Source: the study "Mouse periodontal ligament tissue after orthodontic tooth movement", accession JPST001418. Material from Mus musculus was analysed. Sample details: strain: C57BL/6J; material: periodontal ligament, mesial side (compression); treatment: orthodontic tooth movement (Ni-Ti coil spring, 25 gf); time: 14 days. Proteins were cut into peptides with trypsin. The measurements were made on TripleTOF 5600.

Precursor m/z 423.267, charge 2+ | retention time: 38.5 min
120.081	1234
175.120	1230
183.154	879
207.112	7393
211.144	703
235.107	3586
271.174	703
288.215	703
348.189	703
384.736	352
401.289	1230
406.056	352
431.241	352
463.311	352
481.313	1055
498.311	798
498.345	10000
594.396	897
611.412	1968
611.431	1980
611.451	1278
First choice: SFLPLLR
Chance of being right: 0.45
Not ruled out: SFIPLLR [0.45]
I/L variants: identical fragment masses.
Ions assigned under the best match: 498.345 y4, 207.112 a2, 235.107 b2, 611.431 y5, 120.081 F immonium, 175.120 y1, 401.289 y3, 481.313 y4-NH3, 594.396 y5-NH3, 211.144 internal LP, 271.174 y2-NH3, 348.189 b3